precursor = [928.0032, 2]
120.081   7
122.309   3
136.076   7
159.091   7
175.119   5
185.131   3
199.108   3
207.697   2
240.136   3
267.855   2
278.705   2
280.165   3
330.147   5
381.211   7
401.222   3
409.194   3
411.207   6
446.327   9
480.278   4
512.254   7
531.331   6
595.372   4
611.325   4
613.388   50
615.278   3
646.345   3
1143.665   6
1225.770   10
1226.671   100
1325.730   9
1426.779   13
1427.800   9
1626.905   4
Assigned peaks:
m/z 175.12: y(1)
m/z 531.33: y(5)
m/z 646.35: y(6)
m/z 1226.67: y(11)
m/z 1325.73: y(12)
m/z 1426.78: y(13)
m/z 1626.91: y(15)
m/z 330.15: b(3)
m/z 411.21: b(4)-18
m/z 512.25: b(5)-18
m/z 611.33: b(6)-18
m/z 199.11: int(PT)
Rank 1: MPTVTVPQLELDVGLSR
Posterior probability: 99%
PTMs: none | Calculated mass: 1853.9921 Da | Bond coverage: 8 of 16 | Protein match: Periaxin (PRX, Q9BXM0) | Protein's organism: Homo sapiens | Precursor neutral mass: 1853.992 Da | Order taken from the database: M1-P2, P7-L11, V13-S16

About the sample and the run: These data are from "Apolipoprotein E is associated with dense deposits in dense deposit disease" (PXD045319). Species: Homo sapiens. Recorded for this sample: material: laser-microdissected glomeruli (FFPE kidney biopsy). Proteins were cut into peptides with trypsin.